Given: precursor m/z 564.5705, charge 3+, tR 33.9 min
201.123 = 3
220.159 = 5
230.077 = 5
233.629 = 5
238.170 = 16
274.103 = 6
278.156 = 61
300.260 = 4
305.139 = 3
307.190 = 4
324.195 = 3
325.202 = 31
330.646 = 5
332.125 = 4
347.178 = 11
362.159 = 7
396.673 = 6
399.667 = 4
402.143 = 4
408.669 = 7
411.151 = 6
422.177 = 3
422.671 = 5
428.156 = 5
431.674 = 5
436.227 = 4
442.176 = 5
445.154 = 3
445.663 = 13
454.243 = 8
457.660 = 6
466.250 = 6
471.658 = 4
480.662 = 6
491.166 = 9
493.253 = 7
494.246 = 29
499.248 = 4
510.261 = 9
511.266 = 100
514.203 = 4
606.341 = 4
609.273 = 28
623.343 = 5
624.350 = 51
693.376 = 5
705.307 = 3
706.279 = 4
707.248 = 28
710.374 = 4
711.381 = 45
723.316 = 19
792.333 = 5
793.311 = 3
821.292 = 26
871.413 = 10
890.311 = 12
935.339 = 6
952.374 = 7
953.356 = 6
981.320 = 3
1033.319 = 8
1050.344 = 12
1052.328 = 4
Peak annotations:
m/z 238.170: y_2
m/z 325.202: y_3
m/z 454.243: y_4
m/z 511.266: y_5
m/z 624.350: y_6
m/z 711.381: y_7
m/z 871.413: y_8
m/z 278.156: b_2
m/z 445.154: b_3
m/z 707.248: b_5
m/z 821.292: b_6
m/z 411.151: b_6²⁺
m/z 981.320: b_7
m/z 491.166: b_7²⁺
m/z 220.159: y_2-H2O
m/z 307.190: y_3-H2O
m/z 493.253: y_5-H2O
m/z 606.341: y_6-H2O
m/z 693.376: y_7-H2O
m/z 347.178: b_3-H3PO4
m/z 494.246: b_4-H3PO4
m/z 609.273: b_5-H3PO4
m/z 305.139: b_5-H3PO4²⁺
m/z 723.316: b_6-H3PO4
m/z 362.159: b_6-H3PO4²⁺
m/z 402.143: b_6-H2O²⁺
m/z 442.176: b_7-H3PO4²⁺
m/z 1050.344: b_8-H2O
m/z 201.123: int SL
m/z 230.077: int DN
m/z 274.103: int GES
Peptide: R(+6.02)DS(+79.97)FDNC(+57.02)SLGESSK(+4.03) (0.99)
Modified residues: a heavy SILAC label on R1, phosphorylation on S3, carbamidomethylation on C7 and a SILAC label on K14
Monoisotopic mass: 1690.6903 Da
Explained intensity: 75%
Bonds covered: 10 of 13
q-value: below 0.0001
Protein's organism: Homo sapiens
Measured neutral mass: 1690.690 Da
Order not fixed by the main ion series: R1-D2, F4-D5, S13-K14

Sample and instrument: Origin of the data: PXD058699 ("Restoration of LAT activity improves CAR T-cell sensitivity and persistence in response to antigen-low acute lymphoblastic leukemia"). Sample source (organism): Homo sapiens. Recorded for this sample: strain: Jurkat (CD22BBz CAR clone) co-incubated with NALM6; material: cells; time: 15 min co-incubation; extract: phosphopeptides (TiO2 and Fe-NTA enrichment); fraction: high pH fraction 5. Enzyme used for proteolysis: trypsin. The peptide ions were fragmented by HCD; the mass spectrometer was Q Exactive HF-X.